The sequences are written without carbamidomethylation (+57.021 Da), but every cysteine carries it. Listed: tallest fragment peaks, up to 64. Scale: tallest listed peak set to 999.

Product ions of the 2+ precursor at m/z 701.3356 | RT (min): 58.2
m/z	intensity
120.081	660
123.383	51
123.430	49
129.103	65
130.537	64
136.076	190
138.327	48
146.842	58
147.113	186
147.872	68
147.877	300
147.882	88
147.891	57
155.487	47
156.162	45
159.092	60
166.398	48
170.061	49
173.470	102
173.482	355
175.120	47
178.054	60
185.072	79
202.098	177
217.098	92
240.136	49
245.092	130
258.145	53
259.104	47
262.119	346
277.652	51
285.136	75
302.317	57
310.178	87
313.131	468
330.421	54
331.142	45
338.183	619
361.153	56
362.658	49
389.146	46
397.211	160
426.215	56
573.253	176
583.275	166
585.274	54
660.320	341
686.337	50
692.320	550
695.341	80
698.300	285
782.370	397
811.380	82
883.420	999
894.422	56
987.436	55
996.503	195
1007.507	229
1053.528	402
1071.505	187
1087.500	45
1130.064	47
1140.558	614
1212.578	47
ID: FNSGLTSELDYR
Chance of being right: 99%
Chemical formula: C61H92N16O22
Share of listed intensity explained: 47%
Backbone bonds with an ion: 8 of 11
Organism: Nitratidesulfovibrio vulgaris
Measured neutral mass: 1400.657 Da
Order not shown by the fragments: F1-N2, E8-D10
Labelled peaks: 120.081: imm F; 136.076: imm Y; 175.120: y1+; 240.136: internal SGL-H2O; 245.092: b2-NH3+; 258.145: internal SGL; 259.104: internal NSG; 262.119: b2+; 331.142: b3-H2O+; 338.183: y2+; 389.146: b4-NH3+; 695.341: y5+; 782.370: y6+; 883.420: y7+; 996.503: y8+; 1053.528: y9+; 1140.558: y10+

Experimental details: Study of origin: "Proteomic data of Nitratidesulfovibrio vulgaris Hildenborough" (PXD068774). Biological source: Nitratidesulfovibrio vulgaris str. Hildenborough. Experimental condition: strain: Hildenborough DSM 644; material: whole cell pellet; treatment: no sulfamethoxazole; dose: 0 µM; medium: hydrogen, acetate, sulfate; time: day 31, late stationary phase; extract: tryptic digest of crude extract. The sample was digested using trypsin. Instrument: Orbitrap Fusion; fragmentation: HCD.